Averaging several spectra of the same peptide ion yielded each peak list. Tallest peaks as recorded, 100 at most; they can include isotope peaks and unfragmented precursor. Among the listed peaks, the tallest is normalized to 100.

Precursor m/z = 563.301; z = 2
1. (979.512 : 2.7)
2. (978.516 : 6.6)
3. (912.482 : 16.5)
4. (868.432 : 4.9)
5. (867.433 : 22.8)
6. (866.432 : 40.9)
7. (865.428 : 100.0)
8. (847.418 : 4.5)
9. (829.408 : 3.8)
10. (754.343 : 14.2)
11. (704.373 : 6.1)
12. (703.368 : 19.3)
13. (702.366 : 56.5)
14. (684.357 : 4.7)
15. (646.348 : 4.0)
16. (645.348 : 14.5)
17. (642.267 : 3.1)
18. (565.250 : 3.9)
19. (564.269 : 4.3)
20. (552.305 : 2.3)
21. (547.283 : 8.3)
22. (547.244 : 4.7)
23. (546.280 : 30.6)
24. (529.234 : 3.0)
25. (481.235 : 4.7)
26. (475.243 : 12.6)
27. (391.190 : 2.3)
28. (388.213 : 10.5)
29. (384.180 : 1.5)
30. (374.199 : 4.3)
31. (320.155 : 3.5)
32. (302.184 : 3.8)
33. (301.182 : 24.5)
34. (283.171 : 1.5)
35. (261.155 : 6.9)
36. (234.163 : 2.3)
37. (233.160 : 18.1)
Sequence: FIYGVASSPGK
Confidence: very strong
PTMs: none
Molecular formula: C53H80N12O15
Matched intensity: 87%
Cleavages seen: 8 of 10
Residues whose order the peaks leave open: P9-K11
Peak identities:
233.160  a2+
234.163  a2+ isotope
261.155  b2+
283.171  y3-H2O+
301.182  y3+
302.184  y3+ isotope
320.155  internal YGV
388.213  y4+
391.190  internal YGVA
475.243  y5+
481.235  b4+
546.280  y6+
547.283  y6+ isotope
645.348  y7+
646.348  y7+ isotope
684.357  y8-H2O+
702.366  y8+
703.368  y8+ isotope
704.373  y8+ 2nd isotope
847.418  y9-H2O+
865.428  y9+
866.432  y9+ isotope
867.433  y9+ 2nd isotope
868.432  y9+ 3rd isotope
978.516  y10+
979.512  y10+ isotope

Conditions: Sample organism: Zea mays. The fragmentation method was CID.